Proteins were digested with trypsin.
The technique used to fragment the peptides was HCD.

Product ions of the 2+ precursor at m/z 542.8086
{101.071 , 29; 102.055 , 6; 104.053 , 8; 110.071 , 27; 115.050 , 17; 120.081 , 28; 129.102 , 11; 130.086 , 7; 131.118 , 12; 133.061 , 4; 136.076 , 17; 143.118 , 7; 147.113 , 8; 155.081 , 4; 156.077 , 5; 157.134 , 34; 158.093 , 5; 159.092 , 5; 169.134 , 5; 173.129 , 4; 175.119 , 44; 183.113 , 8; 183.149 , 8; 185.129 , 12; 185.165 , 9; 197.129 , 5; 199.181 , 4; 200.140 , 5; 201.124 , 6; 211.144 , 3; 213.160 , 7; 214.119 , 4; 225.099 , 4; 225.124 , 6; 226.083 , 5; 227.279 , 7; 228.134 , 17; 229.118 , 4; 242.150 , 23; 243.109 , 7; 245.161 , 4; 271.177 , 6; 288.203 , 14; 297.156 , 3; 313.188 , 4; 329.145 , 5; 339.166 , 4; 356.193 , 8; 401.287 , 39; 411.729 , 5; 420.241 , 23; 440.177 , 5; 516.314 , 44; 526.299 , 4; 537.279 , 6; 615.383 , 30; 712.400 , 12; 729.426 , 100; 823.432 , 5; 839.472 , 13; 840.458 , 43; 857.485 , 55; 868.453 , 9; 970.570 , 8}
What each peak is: 175.119 = y(1) | 288.203 = y(2) | 401.287 = y(3) | 516.314 = y(4) | 615.383 = y(5) | 729.426 = y(6) | 857.485 = y(7) | 970.570 = y(8) | 115.050 = b(1) | 228.134 = b(2) | 356.193 = b(3) | 158.093 = y(1)-NH3 | 271.177 = y(2)-NH3 | 712.400 = y(6)-NH3 | 839.472 = y(7)-H2O | 840.458 = y(7)-NH3 | 420.241 = y(7)-H2O²⁺ | 339.166 = b(3)-NH3 | 200.140 = a(2) | 201.124 = internal DL-CO | 214.119 = internal NV | 229.118 = internal DL | 242.150 = internal LQ | 243.109 = internal QN | 329.145 = internal NVD | 101.071 = immonium Q
Sequence: [Carbamyl]-ALQNVDLIR
Est. probability: 0.90
Other candidates: none close
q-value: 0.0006
Order not fixed by the main ion series: none